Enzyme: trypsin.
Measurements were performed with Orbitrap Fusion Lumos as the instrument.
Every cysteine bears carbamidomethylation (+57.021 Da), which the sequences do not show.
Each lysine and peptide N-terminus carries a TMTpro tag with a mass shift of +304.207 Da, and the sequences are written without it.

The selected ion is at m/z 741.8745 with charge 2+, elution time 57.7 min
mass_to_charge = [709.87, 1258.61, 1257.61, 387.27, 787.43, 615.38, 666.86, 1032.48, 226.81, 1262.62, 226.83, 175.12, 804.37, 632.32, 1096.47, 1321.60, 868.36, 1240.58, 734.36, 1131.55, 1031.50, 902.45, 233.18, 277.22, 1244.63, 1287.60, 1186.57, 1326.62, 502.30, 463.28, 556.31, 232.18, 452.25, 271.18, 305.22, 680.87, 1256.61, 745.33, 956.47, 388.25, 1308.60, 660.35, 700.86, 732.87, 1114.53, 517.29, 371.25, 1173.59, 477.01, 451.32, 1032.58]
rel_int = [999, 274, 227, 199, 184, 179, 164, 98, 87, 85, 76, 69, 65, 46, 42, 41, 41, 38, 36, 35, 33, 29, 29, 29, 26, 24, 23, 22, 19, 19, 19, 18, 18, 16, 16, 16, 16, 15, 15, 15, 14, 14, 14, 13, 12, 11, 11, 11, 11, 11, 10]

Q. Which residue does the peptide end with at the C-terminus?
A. Arginine (R)

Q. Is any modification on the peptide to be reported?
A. Yes. To report: oxidation on M1.

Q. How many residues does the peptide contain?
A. Its length is 10 residues.

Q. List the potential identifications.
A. M(ox)EDGDLDVLR, almost certain, 99%

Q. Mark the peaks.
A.
709.87,precursor-CH4SO^2+
387.27,y3
787.43,y7
615.38,y5
1032.48,b7-CH4SO
175.12,y1
804.37,b5-CH4SO
632.32,b3-CH4SO
1096.47,b7
868.36,b5
1131.55,b8-CH4SO
1031.50,y9
902.45,y8
1244.63,b9-CH4SO
502.30,y4
452.25,b1
271.18,y2-NH3
305.22,cleaved tag
732.87,precursor-H2O^2+
517.29,b2-CH4SO

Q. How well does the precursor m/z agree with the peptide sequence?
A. Calculation gives m/z 741.8751, hence an error of -0.8 ppm.

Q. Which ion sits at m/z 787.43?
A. That peak, m/z 787.43, is y7: the last 7 residues (GDLDVLR), charge 1+.